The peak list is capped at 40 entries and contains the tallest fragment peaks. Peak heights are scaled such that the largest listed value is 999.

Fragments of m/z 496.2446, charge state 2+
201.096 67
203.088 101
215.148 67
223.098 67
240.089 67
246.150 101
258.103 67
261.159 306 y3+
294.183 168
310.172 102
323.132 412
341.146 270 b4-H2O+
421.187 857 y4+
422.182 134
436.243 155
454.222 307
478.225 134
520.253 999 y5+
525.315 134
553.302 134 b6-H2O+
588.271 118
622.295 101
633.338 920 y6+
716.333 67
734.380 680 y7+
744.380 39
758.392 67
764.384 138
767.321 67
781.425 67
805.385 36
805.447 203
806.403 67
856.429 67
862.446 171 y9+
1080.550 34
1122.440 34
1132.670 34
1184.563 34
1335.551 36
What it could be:
  EGATLVC(cam)GGK | secure
Elemental formula: C40H70N12O15S; Monoisotopic mass: 990.4804 Da; Precursor error: -5.8 ppm; Bond coverage: 6 of 9; Residues the ladder does not order: G2-A3, G8-K10

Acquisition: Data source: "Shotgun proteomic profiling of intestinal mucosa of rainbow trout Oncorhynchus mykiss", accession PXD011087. The specimen is from Oncorhynchus mykiss. The sample: material: posterior intestinal mucosa; treatment: mock exposure (sterile tryptic soya broth); time: 3 days post exposure; extract: FASP tryptic digest. The protease used was trypsin. Note that the instrument was TripleTOF 5600.